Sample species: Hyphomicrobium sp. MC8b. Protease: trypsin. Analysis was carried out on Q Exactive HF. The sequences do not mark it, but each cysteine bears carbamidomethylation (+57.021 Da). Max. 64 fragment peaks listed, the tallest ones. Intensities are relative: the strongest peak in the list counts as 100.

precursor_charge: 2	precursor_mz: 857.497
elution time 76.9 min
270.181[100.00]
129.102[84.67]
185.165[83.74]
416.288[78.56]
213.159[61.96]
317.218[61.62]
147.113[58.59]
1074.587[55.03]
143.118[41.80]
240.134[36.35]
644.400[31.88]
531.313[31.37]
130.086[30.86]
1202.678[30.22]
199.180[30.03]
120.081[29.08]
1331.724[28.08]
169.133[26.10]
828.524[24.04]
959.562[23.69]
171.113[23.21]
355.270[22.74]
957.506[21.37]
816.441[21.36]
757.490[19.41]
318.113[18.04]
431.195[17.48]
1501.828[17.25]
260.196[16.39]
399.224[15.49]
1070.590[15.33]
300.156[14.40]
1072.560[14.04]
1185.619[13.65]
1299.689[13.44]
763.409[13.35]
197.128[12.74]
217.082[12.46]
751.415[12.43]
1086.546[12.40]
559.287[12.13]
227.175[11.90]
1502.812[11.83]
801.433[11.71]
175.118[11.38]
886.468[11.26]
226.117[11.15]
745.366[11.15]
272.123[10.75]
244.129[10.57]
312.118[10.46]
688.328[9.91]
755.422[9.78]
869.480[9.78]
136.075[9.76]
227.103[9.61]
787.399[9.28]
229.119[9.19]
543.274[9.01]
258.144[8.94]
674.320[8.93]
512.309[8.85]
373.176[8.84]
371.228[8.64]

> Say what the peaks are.
y1+: 147.113
y2+: 260.196
y3+: 317.218
y4+: 416.288
y5+: 531.313
y6+: 644.400
y8+: 828.524
y9+: 959.562
y10+: 1074.587
y11+: 1202.678
y12+: 1331.724
y14+: 1501.828
y14++: 751.415
b2+: 213.159
b3+: 270.181
b5+: 512.309
b7+: 755.422
b8+: 886.468
b9+: 957.506
b10+: 1070.590
y1-H2O+: 129.102
y1-NH3+: 130.086
a2+: 185.165
int. GI-CO: 143.118
int. GI: 171.113
int. II-CO: 199.180
int. II: 227.175
int. ID: 229.119
int. EK-H2O: 240.134
int. KD: 244.129
int. EK: 258.144
int. DVG: 272.123
int. GIE: 300.156
int. DMA: 318.113
int. IEK: 371.228
int. VGIE: 399.224
int. DMAI: 431.195

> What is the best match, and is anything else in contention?
IVGIEKDMAIIDVGLK (confidence 0.99)

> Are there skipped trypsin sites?
1 altogether: after K6.